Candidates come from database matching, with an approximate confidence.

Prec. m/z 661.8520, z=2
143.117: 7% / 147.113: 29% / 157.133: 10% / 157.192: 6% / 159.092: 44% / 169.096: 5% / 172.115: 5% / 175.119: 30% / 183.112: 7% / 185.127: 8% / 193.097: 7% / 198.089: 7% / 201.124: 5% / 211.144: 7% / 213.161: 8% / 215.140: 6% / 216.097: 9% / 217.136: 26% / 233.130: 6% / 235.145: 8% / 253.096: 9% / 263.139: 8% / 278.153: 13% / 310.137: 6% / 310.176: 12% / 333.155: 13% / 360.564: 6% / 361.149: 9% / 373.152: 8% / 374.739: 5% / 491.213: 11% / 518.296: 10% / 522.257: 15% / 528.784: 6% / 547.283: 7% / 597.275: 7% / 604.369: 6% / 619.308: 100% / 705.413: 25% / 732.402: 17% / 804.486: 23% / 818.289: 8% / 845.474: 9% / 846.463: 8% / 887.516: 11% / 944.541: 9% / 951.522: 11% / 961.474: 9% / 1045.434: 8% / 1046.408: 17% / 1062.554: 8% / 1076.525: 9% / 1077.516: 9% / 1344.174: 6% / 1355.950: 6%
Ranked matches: {"GGTYVLLPPDYK": "99%"}
PTMs: none; Molecular formula: C63H95N13O18; Monoisotopic mass: 1321.6918 Da; Explained intensity: 32%; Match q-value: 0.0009; Taxon: Cupriavidus metallidurans; Precursor neutral mass: 1321.689 Da; Residues the ladder does not order: G1-T3, P9-D10
Labelled peaks:
  619.308 y5
  147.113 y1
  732.402 y6
  522.257 y4
  310.176 y2
  845.474 y7
  216.097 b3
  944.541 y8
  361.149 b4-H2O
  198.089 b3-H2O

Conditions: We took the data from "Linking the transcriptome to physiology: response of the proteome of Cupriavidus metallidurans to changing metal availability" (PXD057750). The sample analysed here came from Cupriavidus metallidurans CH34. The proteins were cleaved with trypsin. Recorded with HCD fragmentation (instrument: Orbitrap Exploris 480).